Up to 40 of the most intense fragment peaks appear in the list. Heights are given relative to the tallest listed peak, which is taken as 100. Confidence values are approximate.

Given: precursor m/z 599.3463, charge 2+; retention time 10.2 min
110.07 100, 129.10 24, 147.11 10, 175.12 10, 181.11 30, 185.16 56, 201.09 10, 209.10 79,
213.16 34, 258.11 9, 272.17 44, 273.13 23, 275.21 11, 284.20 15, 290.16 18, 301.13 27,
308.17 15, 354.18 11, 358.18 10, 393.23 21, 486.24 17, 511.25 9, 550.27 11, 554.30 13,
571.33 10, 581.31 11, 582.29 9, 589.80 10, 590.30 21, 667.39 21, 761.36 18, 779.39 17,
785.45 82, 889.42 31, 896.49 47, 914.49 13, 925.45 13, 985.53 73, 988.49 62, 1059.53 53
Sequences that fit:
1. LVAEPANVEKK (99%)
Modified residues: none; Formula: C53H92N14O17; Intensity explained: 32%; Precursor neutral mass: 1196.678 Da
Annotation: 147.11 y1+ | 275.21 y2+ | 785.45 y7+ | 393.23 y7++ | 914.49 y8+ | 985.53 y9+ | 213.16 b2+ | 284.20 b3+ | 129.10 y1-H2O+ | 185.16 a2+ | 511.25 PANVE internal
Apparently also in the isolation window: HAVQCTVGEPR (2+, m/z 598.80): 175.12 y1+ | 209.10 b2+ | 272.17 y2+ | 308.17 b3+ | 761.36 y7+ | 889.42 y8+ | 988.49 y9+

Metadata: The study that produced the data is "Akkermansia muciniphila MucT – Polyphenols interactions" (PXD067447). In terms of species, the sample is from Akkermansia muciniphila ATCC BAA-835. Cell pellets lysed by sonication in Tris buffer, proteins reduced, alkylated and trypsin digested; peptides analysed by nanoLC-MS/MS on an nLC1000 with an Orbitrap Exploris 480. Recorded for this sample: strain: MucT (ATCC BAA-835); material: cells; medium: basal medium; treatment: vehicle control; time: 21 h. Protein digestion was performed with trypsin. Instrument and fragmentation method: Orbitrap Exploris 480, HCD.